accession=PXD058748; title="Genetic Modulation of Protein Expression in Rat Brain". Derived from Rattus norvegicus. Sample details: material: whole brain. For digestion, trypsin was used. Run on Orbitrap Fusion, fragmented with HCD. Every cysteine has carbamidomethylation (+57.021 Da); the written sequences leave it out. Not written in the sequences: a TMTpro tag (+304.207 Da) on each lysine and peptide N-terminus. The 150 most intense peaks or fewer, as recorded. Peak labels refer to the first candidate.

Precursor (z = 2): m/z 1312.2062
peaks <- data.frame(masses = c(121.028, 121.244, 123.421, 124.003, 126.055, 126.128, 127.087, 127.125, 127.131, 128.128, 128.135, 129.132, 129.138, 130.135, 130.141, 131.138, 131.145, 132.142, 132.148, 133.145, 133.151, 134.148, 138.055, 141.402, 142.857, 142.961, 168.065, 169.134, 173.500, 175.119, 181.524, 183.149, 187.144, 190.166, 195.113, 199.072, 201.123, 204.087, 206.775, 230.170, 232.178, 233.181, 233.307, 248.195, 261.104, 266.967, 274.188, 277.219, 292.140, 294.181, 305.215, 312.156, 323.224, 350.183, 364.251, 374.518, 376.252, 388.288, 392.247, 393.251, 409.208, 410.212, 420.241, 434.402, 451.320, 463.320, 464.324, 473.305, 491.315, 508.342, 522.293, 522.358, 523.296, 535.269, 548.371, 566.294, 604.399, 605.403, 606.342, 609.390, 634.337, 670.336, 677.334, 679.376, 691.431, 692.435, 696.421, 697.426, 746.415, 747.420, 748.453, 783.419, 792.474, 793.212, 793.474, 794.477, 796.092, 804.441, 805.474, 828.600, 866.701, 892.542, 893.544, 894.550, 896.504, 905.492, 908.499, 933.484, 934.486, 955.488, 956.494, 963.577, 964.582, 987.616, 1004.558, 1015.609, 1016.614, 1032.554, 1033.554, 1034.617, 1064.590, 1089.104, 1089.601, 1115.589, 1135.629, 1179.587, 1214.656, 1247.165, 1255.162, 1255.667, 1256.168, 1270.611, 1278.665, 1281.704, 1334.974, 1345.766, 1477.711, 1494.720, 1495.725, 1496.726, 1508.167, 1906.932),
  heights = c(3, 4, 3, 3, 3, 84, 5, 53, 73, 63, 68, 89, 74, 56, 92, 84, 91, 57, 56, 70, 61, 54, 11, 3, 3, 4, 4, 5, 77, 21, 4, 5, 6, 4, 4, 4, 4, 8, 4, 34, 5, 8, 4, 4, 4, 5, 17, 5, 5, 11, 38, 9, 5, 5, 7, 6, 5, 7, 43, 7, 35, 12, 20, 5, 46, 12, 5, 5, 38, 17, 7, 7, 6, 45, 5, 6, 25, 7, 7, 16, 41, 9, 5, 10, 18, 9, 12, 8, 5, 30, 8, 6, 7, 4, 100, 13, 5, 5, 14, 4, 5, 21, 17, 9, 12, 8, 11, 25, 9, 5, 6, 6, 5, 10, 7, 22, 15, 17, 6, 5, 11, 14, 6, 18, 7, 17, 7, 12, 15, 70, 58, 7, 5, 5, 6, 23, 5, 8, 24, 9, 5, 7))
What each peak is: 451.320 (y_1); 508.342 (y_2); 609.390 (y_3); 696.421 (y_4); 793.474 (y_5); 908.499 (y_6); 1064.590 (y_8); 1135.629 (y_9); 1345.766 (y_11); 420.241 (b_1); 535.269 (b_2); 634.337 (b_3); 747.420 (b_4); 804.441 (b_5); 933.484 (b_6); 1032.554 (b_7); 1179.587 (b_8); 1278.665 (b_9); 491.315 (y_2-NH3); 1115.589 (b_8-CH4SO); 1214.656 (b_9-CH4SO); 392.247 (a_1); 606.342 (a_3); 905.492 (a_6); 1004.558 (a_7); 312.156 (internal VDP); 305.215 (whole tag); 126.128 (reporter ion); 127.125 (reporter ion); 127.131 (reporter ion); 128.128 (reporter ion); 128.135 (reporter ion); 129.132 (reporter ion); 129.138 (reporter ion); 130.135 (reporter ion); 130.141 (reporter ion); 131.138 (reporter ion); 131.145 (reporter ion); 132.142 (reporter ion); 132.148 (reporter ion); 133.145 (reporter ion); 133.151 (reporter ion); 134.148 (reporter ion); 393.251 (a_1 iso1); 697.426 (y_4 iso1); 794.477 (y_5 iso1); 934.486 (b_6 iso1); 1033.554 (b_7 iso1)
Candidate: DDVIGEVM(ox)VPLAGVDPSTGK, probability 0.99
Modified residues: oxidation on M8
Formula: C102[13C]14H193N23[15N]4O38S
Monoisotopic mass: 2622.4072 Da
Explained intensity: 65%
Bond coverage: 17 of 19
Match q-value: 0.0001
Neutral mass: 2622.398 Da
Residues the ladder does not order: P10-L11, G13-V14